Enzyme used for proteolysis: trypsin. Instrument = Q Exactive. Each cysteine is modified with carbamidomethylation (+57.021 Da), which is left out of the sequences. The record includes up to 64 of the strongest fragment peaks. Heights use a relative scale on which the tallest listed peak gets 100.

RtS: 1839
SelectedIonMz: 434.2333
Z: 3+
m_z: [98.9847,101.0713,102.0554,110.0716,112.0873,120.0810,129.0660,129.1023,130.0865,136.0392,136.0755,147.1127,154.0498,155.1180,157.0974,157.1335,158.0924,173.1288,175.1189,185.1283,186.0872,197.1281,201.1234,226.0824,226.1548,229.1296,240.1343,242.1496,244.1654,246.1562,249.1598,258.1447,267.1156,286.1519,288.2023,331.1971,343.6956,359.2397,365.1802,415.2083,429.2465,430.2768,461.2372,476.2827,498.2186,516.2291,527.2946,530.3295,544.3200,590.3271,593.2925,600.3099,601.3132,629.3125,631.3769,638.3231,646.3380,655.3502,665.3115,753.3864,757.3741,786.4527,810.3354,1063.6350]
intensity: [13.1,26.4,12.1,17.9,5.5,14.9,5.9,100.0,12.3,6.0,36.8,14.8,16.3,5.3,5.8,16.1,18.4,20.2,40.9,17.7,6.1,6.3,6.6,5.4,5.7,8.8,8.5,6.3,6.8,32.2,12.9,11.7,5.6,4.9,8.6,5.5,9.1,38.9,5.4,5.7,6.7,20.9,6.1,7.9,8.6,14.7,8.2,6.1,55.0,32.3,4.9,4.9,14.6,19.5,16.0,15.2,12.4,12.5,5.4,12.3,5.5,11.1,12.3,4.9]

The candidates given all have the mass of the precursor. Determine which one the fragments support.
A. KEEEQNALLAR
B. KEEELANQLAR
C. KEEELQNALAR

C fits best. Totals of matched b and y ions: 5 for A, 6 for B and 9 for C.

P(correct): 99%
Fragment assignments: imm Q 101.0713, imm E 102.0554, imm R-NH3 112.0873, y1-NH3 158.0924, y1 175.1189, y2-NH3 229.1296, b2-H2O 240.1343, y2 246.1562, b2 258.1447, y3 359.2397, y4 430.2768, b4-H2O 498.2186, b4 516.2291, y5-NH3 527.2946, y5 544.3200, b5 629.3125, y6-NH3 655.3502, b6 757.3741